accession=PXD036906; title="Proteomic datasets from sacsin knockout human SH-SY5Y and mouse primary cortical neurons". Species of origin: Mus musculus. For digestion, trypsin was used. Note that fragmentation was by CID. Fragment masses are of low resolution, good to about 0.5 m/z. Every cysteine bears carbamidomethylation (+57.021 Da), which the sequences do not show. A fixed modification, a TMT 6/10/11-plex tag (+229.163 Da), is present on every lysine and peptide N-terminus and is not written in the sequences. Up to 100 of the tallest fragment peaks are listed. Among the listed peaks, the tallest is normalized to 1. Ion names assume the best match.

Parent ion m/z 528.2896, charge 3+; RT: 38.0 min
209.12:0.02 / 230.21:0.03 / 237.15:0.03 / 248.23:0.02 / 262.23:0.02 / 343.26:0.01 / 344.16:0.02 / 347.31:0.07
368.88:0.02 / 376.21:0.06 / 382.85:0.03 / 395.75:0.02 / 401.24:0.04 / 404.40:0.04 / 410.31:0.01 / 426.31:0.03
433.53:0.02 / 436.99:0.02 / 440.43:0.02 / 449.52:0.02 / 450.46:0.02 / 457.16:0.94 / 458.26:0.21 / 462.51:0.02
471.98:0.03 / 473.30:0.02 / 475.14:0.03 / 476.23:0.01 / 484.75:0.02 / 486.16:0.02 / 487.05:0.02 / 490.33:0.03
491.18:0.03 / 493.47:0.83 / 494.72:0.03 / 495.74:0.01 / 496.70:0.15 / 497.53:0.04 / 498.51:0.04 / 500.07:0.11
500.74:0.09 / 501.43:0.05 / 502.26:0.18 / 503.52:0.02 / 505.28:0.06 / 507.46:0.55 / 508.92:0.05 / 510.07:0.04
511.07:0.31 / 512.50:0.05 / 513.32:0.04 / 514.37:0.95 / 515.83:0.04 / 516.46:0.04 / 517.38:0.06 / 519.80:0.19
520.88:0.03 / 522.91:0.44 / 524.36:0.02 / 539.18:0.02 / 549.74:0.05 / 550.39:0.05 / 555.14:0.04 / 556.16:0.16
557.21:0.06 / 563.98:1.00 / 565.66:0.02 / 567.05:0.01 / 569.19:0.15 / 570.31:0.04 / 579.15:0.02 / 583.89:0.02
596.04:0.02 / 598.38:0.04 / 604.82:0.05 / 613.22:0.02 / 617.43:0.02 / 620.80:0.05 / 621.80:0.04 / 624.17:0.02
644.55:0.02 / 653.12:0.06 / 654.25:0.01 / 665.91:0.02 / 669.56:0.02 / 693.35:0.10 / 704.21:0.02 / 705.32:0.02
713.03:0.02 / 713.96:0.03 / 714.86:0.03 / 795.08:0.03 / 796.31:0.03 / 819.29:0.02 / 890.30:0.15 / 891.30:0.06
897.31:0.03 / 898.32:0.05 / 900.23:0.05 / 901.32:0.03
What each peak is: y5 457.16 | y5 iso1 458.26 | y10^2 507.46 | b7^2 514.37 | y6 556.16 | y6 iso1 557.21 | b8^2 563.98 | b3 569.19 | b3 iso1 570.31 | y7 693.35 | b5 819.29 | b6 890.30 | b6 iso1 891.30
Candidate: LPEYSAHVPAGGR - very high
Precursor error: +0.2 ppm; Share of listed intensity explained: 48%; Backbone bonds with an ion: 5 of 12; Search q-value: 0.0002; Protein match: Capping protein inhibiting regulator of actin like (Cracdl, E9Q3M9); Species: Mus musculus; Stretches of unproven order: L1-E3, Y4-S5, P9-R13